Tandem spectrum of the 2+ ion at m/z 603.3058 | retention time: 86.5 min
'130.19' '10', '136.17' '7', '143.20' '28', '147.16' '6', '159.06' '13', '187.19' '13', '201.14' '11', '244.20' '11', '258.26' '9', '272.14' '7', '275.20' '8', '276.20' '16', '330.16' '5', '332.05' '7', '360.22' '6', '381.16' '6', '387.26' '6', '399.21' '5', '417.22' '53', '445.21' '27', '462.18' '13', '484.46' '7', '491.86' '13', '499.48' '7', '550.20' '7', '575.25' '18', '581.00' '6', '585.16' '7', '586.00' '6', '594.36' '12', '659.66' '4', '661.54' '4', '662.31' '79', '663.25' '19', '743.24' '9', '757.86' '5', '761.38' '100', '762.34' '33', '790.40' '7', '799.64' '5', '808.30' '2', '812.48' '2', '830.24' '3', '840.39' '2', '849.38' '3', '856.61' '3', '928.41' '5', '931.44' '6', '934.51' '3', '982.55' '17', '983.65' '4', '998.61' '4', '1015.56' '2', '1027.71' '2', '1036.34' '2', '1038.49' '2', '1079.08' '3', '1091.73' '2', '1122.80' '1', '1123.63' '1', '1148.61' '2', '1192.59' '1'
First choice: (pyro)-QYGIVSIGEEK
Probability: 99%
Molecular formula: C54H84N12O19 | Protein match: Neuronal membrane glycoprotein M6-a (gpm6ab, Q6DI17) | Protein positions: 186-196 | Organism: Danio rerio | Order not fixed by the main ion series: Q1-Y2, G8-E9
Assigned peaks: y7 at 761.38 | y6 at 662.31 | a4 at 417.22 | y7 isotope at 762.34 | b4 at 445.21 | y6 isotope at 663.25 | y5 at 575.25 | y2 at 276.20 | y4 at 462.18 | prec-H2O^2+ at 594.36 | b2 at 275.20 | b3 at 332.05 | Imm-Y at 136.17 | y3-H2O at 387.26 | y7^2+ at 381.16 | y9 at 931.44 | y1 at 147.16

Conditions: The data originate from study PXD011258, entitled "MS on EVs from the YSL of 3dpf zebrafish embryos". The sample under study is from Danio rerio. The study characterises extracellular vesicles (exosomes) in zebrafish using CD63-pHluorin as a marker. EVs from cultured zebrafish fibroblasts were profiled first. Then EVs from dissociated 3 dpf embryos expressing CD63-pHluorin in the yolk syncytial layer were enriched by GFP-trap and compared with a background pull-down from non-expressing control embryos. Experimental condition: material: extracellular vesicles. The protein sample was treated with trypsin for digestion. Instrument = LTQ Orbitrap; fragmentation = HCD. Fragment masses are of low resolution, good to about 0.5 m/z.